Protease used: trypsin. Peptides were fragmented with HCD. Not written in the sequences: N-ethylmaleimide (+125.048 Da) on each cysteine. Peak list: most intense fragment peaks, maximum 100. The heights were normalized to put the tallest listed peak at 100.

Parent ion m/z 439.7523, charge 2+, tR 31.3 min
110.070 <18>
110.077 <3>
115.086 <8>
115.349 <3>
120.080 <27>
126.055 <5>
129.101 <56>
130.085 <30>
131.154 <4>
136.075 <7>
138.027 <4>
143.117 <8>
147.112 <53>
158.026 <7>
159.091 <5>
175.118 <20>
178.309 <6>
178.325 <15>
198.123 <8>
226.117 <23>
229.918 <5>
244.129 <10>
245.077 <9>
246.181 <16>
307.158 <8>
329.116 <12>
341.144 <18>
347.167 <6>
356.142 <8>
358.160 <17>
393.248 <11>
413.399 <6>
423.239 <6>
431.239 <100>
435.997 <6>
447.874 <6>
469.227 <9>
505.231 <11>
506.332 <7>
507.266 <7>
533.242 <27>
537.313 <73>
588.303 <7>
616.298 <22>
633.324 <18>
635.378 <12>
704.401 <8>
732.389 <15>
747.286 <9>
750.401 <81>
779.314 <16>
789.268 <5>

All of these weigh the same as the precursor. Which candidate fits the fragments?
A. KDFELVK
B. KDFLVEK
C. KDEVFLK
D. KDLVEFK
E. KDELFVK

Best fit: E
Matched b and y ion counts: 7 for A, 5 for B, 6 for C, 5 for D and 9 for E.

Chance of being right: 99%
Ions assigned: 120.080 (immonium F), 129.101 (y1-H2O), 130.085 (y1-NH3), 147.112 (y1), 226.117 (b2-H2O), 244.129 (b2), 245.077 (internal DE), 246.181 (y2), 356.142 (b3-NH3), 358.160 (internal DEL), 393.248 (y3), 431.239 (prec-NH3^2+), 469.227 (b4-NH3), 505.231 (internal DELF), 506.332 (y4), 616.298 (b5-NH3), 633.324 (b5), 635.378 (y5), 732.389 (b6), 750.401 (y6)